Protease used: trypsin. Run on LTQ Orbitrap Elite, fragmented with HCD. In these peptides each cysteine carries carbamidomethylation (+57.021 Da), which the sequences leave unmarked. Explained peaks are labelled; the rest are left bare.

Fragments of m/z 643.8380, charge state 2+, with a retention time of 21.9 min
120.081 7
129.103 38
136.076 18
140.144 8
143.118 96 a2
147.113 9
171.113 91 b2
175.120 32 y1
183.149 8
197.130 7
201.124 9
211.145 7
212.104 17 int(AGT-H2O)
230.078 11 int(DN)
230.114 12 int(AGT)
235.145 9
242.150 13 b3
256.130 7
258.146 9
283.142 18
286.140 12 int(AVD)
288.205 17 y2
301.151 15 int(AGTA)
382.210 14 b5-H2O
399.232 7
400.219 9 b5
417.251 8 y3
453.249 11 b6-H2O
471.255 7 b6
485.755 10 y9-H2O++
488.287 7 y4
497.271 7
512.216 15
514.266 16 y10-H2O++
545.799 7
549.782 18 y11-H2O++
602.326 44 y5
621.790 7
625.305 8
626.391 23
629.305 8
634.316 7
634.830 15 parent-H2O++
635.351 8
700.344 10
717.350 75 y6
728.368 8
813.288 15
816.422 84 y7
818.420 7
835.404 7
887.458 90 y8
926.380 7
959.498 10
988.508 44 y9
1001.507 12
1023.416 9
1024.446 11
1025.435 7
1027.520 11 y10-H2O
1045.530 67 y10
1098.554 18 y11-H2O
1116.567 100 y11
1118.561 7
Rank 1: AVAGTAVDNAQ(+0.98)LR
Confidence: 95%
Elemental formula: C53H91N17O20
Calculated monoisotopic mass: 1285.6626 Da
Precursor mass error: -0.9 ppm
Intensity explained: 73%
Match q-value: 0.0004
Measured neutral mass: 1285.661 Da
Residues the ladder does not order: A1-V2